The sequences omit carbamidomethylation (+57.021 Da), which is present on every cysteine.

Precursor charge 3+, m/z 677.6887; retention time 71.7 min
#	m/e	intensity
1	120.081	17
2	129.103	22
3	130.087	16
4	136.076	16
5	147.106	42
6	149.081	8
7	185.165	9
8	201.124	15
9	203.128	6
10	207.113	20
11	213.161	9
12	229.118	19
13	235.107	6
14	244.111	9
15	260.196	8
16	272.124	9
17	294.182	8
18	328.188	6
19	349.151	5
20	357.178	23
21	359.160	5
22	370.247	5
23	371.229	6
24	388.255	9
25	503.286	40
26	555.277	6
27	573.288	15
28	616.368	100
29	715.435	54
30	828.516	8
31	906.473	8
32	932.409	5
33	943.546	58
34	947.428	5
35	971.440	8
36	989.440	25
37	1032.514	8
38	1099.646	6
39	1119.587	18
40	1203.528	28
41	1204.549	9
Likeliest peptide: DKDTLTEEGVDLVIDQLK (high)
PTMs: none | Chemical formula: C87H147N21O34 | Calculated monoisotopic mass: 2030.0419 Da | Precursor error: +1.2 ppm | Intensity explained: 74% | Cleavages seen: 11 of 17 | Source protein: Septum site-determining protein MinD (minD, Q577D4) | Organism: Brucella abortus | Order not shown by the fragments: D1-D3, T4-L5, T6-E8, L17-K18
Identified fragments:
y1-H2O: 129.103
y1-NH3: 130.087
int(LV-CO): 185.165
int(DL-CO): 201.124
int(LV): 213.161
int(DL): 229.118
y2: 260.196
int(GVD): 272.124
int(VDL): 328.188
int(IDQ): 357.178
b3: 359.160
y3-H2O: 370.247
y3-NH3: 371.229
y3: 388.255
y4: 503.286
b5-H2O: 555.277
b5: 573.288
y5: 616.368
y6: 715.435
y7: 828.516
b8: 932.409
y8: 943.546
b9-H2O: 971.440
b9: 989.440
y10: 1099.646
b11: 1203.528

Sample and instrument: Sample origin: Brucella abortus. The protease here was trypsin. Measured on Q Exactive.